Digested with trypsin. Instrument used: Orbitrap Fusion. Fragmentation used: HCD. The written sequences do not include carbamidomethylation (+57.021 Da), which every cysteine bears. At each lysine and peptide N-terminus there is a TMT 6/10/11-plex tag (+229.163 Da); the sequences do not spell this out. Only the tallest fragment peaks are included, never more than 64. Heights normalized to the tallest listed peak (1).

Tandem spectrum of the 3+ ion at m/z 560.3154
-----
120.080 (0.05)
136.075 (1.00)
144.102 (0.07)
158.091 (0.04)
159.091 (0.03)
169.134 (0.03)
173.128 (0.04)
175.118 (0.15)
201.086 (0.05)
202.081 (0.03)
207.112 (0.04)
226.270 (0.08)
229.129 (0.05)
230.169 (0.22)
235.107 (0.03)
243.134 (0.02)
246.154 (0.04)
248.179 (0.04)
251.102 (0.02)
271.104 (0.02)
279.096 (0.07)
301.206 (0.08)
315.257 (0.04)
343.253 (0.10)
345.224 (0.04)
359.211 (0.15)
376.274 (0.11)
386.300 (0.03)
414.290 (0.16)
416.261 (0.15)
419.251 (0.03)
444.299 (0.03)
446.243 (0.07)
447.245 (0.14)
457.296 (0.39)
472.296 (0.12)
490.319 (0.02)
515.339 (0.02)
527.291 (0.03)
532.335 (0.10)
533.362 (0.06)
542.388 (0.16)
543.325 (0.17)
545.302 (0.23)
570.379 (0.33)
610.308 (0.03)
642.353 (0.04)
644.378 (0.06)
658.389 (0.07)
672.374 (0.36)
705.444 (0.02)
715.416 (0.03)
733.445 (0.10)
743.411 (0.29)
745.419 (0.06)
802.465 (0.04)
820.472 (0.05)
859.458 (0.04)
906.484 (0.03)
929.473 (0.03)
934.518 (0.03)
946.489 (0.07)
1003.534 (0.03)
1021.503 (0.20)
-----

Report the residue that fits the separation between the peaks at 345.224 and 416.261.
The interval measures 71.037 and matches alanine (A), residue mass 71.037.

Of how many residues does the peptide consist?
13 residues.

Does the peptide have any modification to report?
None to report.

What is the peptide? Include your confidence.
INIYSNSLEAVAR
Match probability: 0.99

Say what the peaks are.
136.075: immonium Y
158.091: y1-NH3
175.118: y1
201.086: internal EA
202.081: internal SN
229.129: y2-NH3
230.169: whole tag
243.134: internal LE
246.154: y2
251.102: internal YS
315.257: a1
343.253: b1
345.224: y3
416.261: y4
457.296: b2
527.291: y5-H2O
542.388: a3
545.302: y5
570.379: b3
658.389: y6
705.444: a4
733.445: b4
745.419: y7
802.465: b5-H2O
820.472: b5
859.458: y8
929.473: y9-NH3
934.518: b6
946.489: y9
1003.534: b7-H2O

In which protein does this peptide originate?
Phospholipid-transporting ATPase IG (ATP11C, Q8NB49), residues 228 to 240.

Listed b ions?
b1, b2, b3, b4, b5 and b6.

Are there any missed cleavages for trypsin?
Missed cleavages: none.